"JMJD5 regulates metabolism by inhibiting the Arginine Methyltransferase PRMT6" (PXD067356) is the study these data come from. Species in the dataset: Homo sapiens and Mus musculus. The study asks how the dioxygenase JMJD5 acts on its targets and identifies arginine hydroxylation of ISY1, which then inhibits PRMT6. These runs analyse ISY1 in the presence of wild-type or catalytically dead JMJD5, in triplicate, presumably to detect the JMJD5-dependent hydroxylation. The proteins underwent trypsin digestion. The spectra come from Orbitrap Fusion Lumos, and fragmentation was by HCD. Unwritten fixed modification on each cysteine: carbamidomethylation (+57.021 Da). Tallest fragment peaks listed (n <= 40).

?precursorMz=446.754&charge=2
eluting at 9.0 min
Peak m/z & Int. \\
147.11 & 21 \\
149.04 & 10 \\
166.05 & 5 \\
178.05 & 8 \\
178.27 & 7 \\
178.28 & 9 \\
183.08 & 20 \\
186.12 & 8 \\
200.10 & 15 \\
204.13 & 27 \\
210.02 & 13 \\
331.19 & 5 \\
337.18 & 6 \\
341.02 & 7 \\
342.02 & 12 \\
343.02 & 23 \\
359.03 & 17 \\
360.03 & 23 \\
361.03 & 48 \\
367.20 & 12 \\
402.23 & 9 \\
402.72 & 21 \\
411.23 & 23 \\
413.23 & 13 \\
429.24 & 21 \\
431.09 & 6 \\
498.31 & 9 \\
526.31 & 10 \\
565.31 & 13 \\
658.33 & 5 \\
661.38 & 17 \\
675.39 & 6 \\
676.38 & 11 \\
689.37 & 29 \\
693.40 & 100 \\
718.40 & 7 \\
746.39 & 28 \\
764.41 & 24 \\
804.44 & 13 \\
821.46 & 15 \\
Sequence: AQGRIYGK
Confidence in the match: near certain, 99%
Mods: none; Monoisotopic mass: 891.4926 Da; Share of listed intensity explained: 59%; Cleavages seen: 6 of 7; Order taken from the database: G3-R4
Annotation:
m/z 147.11: y1
m/z 183.08: b2-17
m/z 186.12: y2-18
m/z 200.10: b2
m/z 204.13: y2
m/z 367.20: y3
m/z 402.72: y7-17^2
m/z 411.23: y7^2
m/z 413.23: b4
m/z 498.31: a5
m/z 526.31: b5
m/z 661.38: a6
m/z 676.38: y6-17
m/z 689.37: b6
m/z 693.40: y6
m/z 718.40: a7
m/z 746.39: b7
m/z 804.44: y7-17
m/z 821.46: y7